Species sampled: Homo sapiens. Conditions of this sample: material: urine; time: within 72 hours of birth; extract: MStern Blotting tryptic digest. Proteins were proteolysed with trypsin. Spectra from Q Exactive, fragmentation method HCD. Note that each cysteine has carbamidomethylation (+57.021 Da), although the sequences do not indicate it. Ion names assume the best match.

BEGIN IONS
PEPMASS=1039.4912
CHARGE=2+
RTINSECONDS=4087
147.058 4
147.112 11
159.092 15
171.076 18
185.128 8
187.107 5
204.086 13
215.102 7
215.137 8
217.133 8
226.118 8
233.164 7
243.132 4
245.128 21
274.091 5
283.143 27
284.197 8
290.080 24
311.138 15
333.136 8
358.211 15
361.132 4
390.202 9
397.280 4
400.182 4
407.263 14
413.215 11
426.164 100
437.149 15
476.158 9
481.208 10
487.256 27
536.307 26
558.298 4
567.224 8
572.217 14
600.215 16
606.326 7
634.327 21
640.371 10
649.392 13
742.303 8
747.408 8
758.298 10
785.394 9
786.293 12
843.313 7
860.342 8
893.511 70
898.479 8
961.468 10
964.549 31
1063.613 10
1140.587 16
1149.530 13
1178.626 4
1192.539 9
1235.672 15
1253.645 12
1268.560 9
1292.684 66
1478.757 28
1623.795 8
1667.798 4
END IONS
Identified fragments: -
Likeliest peptide: not identified
Measured neutral mass: 2076.968 Da